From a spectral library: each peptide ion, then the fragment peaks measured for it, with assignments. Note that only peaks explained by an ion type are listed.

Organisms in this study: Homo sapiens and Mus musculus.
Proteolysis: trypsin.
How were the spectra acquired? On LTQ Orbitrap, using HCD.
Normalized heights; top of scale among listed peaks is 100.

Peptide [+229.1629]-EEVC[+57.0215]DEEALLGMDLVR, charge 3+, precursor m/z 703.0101
133.043 | 7 Imm-C(cam)
175.119 | 26 y1
217.082 | 4 int DE-CO
230.170 | 11 cleaved tag
241.082 | 8 int EE-H2O
245.077 | 21 int DE
257.161 | 6 y2-NH3
259.092 | 9 int EE
274.187 | 6 y2
276.065 | 12 int C[+57.0215]D
304.096 | 17 int GMD
356.109 | 6 int DEE-H2O
359.213 | 7 b1
374.119 | 7 int DEE
387.271 | 31 y3
405.107 | 7 int C[+57.0215]DE
417.180 | 10 int LGMD
488.256 | 37 b2
502.298 | 8 y4
559.330 | 7 a3
587.324 | 53 b3
633.338 | 12 y5
690.360 | 100 y6
719.360 | 7 a4
747.355 | 45 b4
803.444 | 56 y7
862.381 | 76 b5
916.528 | 20 y8
963.429 | 7 a6
987.565 | 12 y9
991.424 | 49 b6
1092.471 | 8 a7
1120.466 | 41 b7
1163.507 | 5 a8
1191.504 | 36 b8
Reliability: 99%

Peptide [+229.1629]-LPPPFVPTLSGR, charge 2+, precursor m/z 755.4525
120.080 | 11 Imm-F
175.118 | 12 y1
195.112 | 6 int PP
199.107 | 4 int PT
217.133 | 4 int PF-CO
230.170 | 100 cleaved tag
245.128 | 11 int PF
315.259 | 33 a1
342.181 | 5 int PPF
343.254 | 32 b1
439.233 | 5 int PPPF
441.249 | 10 int PPFV
535.802 | 17 y10 2+
538.301 | 10 int PPPFV
613.329 | 5 y6-NH3
630.355 | 30 y6
729.424 | 7 y7
876.492 | 7 y8
973.544 | 30 y9
1053.570 | 5 y10-NH3
1070.596 | 19 y10
1150.623 | 6 y11-NH3
1167.649 | 60 y11
Reliability: 99%

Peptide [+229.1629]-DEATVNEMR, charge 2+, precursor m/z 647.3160
158.092 | 32 y1-NH3
175.119 | 100 y1
230.170 | 66 cleaved tag
244.092 | 15 int NE
289.132 | 25 y2-NH3
306.159 | 88 y2
345.196 | 45 b1
446.244 | 24 a2
474.239 | 42 b2
517.280 | 11 a3
532.218 | 14 y4-NH3
545.275 | 47 b3
628.312 | 37 b4-H2O
717.396 | 13 a5
727.380 | 15 b5-H2O
745.390 | 37 b5
749.359 | 9 y6
820.395 | 29 y7
859.433 | 44 b6
949.437 | 53 y8
960.480 | 12 a7
988.475 | 26 b7
Reliability: 99%